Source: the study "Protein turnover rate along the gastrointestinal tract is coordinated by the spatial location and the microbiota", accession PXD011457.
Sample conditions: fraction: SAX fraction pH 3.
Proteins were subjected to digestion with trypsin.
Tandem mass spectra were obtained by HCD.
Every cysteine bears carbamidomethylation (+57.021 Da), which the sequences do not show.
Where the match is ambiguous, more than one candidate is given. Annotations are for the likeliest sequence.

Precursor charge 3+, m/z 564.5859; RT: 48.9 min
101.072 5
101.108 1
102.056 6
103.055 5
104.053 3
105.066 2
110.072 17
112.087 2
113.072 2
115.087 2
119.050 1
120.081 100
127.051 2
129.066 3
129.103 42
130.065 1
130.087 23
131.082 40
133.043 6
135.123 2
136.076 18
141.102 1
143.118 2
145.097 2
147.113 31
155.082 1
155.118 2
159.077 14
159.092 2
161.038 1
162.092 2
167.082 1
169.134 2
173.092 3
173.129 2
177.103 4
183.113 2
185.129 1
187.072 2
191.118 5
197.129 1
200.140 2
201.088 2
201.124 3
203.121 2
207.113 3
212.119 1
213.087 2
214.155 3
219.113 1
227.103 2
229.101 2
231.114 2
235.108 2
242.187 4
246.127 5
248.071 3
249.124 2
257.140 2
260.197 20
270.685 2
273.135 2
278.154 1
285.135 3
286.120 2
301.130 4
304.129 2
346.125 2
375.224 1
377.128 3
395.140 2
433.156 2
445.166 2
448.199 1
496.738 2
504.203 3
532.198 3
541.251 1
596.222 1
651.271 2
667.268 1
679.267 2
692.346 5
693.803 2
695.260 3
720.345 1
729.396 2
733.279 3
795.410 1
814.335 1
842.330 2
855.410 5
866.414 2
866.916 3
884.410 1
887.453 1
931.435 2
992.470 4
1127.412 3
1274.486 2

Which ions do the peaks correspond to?
Imm-K 101.108, Imm-E 102.056, Imm-H 110.072, Imm-F 120.081, y1-H2O 129.103, y1-NH3 130.087, a2 131.082, Imm-C(cam) 133.043, Imm-Y 136.076, y1 147.113, b2 159.077, int AF-CO 191.118, int FS-CO 207.113, int AF 219.113, int FS 235.108, y2-H2O 242.187, int SC 248.071, int FH-CO 257.140, y2 260.197, int HY-CO 273.135, a3 278.154, int FH 285.135, int HY 301.130, int TED 346.125, y3 375.224, int FSC-H2O 377.128, int FSC 395.140, int STED 433.156, int CFH 445.166, int FHY 448.199, y8++ 496.738, int SCFH 532.198, y6 692.346, y11++ 693.803, y7 855.410, y8 992.470

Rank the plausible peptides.
SAFSCFHYSTEDIK (0.99)

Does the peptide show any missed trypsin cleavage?
No missed sites.

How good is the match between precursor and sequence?
Since the calculated m/z is 564.5839, the error works out to +3.6 ppm.

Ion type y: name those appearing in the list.
y1, y2, y3, y6, y7, y8 and y11.

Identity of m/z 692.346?
That peak, m/z 692.346, is y6: the last 6 residues (STEDIK), charge 1+.